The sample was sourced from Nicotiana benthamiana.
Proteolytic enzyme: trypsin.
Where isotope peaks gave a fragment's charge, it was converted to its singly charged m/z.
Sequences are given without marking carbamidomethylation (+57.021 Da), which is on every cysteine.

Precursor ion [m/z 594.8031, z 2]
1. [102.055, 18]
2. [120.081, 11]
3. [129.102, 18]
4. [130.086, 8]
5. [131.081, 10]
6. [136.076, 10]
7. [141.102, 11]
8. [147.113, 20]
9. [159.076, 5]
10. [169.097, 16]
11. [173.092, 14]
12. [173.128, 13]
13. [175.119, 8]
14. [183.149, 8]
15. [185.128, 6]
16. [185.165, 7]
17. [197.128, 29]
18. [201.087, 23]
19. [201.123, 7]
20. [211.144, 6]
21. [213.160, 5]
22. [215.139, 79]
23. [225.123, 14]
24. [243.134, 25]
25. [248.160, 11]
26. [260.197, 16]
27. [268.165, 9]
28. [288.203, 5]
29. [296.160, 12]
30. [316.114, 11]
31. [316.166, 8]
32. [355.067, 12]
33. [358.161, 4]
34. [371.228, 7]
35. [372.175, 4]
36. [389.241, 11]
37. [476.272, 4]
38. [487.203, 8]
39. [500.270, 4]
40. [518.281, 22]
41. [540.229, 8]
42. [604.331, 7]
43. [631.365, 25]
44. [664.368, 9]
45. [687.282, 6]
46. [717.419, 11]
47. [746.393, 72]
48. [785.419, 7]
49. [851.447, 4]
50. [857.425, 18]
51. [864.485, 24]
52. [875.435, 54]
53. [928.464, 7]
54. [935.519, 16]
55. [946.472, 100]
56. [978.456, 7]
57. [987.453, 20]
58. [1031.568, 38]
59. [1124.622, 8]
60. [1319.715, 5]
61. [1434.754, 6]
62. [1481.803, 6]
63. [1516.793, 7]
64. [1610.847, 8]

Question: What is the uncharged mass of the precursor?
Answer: With 1.00728 as the proton mass, (m/z − 1.00728) × 2 = 1187.592 Da.

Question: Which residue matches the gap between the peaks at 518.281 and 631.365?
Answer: With a residue mass of 113.084, leucine or isoleucine (L/I) matches the gap of 113.084.

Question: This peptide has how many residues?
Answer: 10 residues in total.

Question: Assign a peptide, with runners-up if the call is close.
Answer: ELAEDIEQ[+0.9840]LK (near certain)

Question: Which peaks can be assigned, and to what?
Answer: 946.47 = y8, 215.14 = a2, 746.39 = y6, 875.44 = y7, 631.37 = y5, 243.13 = b2, 201.09 = int AE, 518.28 = y4, 147.11 = y1, 102.06 = a1, 857.43 = y7-H2O, 129.10 = y1-H2O, 260.20 = y2, 225.12 = b2-H2O, 173.09 = int AE-CO, 296.16 = b3-H2O, 316.11 = int AED, 389.24 = y3, 487.20 = int EDIE, 540.23 = b5-H2O, 130.09 = y1-NH3, 371.23 = y3-H2O, 928.46 = y8-H2O, 185.13 = int LA, 500.27 = y4-H2O, 372.18 = int IEQ[+0.9840], 358.16 = int EDI

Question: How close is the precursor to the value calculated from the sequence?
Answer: Referenced to the computed m/z of 594.8034, the error is -0.4 ppm.

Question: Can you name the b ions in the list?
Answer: b2.